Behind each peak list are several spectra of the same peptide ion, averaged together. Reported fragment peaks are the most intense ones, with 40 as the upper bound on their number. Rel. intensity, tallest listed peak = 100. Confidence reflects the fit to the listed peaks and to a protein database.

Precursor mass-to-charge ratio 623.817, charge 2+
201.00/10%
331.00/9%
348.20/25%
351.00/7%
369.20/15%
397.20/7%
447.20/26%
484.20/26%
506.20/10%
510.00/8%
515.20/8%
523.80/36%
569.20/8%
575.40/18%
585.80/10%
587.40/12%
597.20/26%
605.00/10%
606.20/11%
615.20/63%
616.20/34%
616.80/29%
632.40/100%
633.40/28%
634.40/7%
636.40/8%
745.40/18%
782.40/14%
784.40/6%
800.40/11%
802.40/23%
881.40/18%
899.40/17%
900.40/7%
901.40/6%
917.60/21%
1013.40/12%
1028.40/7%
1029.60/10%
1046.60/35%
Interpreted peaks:
632.40: y6
523.80: y10++
1046.60: y10
633.40: y6 13C
597.20: b6-H2O
447.20: y4
484.20: b5-H2O
348.20: y3
802.40: y8
917.60: y9
881.40: b9-H2O
745.40: y7
575.40: y5
899.40: b9
782.40: b8-H2O
1013.40: b10
800.40: b8
201.00: b2
1028.40: y10-H2O
784.40: y8-H2O
ID: SIEDGIGQVNSK
Conf.: almost certain
PTMs: none; Elemental formula: C51H87N15O21; Matched intensity: 63%; Order not shown by the fragments: S1-I2, S11-K12

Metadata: The sample was taken from Danio rerio. Fragmentation method: CID. Fragments were measured at unit resolution, so match them within 0.5 m/z.